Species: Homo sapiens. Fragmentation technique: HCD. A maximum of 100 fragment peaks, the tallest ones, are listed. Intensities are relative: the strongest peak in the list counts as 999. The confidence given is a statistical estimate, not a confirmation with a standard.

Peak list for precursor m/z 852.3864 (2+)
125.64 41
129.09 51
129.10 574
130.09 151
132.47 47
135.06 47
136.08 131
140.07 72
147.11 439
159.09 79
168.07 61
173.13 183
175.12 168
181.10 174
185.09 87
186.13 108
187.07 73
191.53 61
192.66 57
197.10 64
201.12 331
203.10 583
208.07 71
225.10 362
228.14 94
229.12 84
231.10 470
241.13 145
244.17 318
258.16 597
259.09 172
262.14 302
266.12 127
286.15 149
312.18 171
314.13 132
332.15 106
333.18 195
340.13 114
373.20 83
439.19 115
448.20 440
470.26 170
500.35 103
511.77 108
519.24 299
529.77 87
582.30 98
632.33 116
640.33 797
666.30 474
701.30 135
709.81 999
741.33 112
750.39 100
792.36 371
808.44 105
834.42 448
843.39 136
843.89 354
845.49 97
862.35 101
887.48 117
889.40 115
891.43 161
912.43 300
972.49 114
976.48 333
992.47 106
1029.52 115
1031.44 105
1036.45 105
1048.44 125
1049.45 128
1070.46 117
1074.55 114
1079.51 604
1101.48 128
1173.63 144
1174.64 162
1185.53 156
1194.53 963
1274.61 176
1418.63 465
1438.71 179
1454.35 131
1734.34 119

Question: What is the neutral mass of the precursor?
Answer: The m/z less the proton mass (1.00728), all multiplied by 2, is 1702.758 Da.

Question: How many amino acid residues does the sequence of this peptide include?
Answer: 15 residues.

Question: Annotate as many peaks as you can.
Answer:
129.10: y1-H2O+
130.09: y1-NH3+
147.11: y1+
159.09: immonium W
173.13: internal-TV-CO
187.07: internal-AD
197.10: internal-SH-CO
201.12: internal-TV
225.10: internal-SH
258.16: a2+
262.14: y2+
286.15: b2+
333.18: y3+
340.13: internal-SHD
448.20: y4+
519.24: y5+
632.33: y6+
666.30: y12++
701.30: y13-NH3++
709.81: y13++
792.36: y7+
843.39: precursor-H2O++
891.43: y8+
992.47: y9+
1079.51: y10+
1185.53: b10+
1194.53: y11+
1418.63: y13+

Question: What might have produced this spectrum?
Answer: WVSHDSTVC(cam)LADADK (very strong)

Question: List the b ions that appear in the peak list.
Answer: b2 and b10.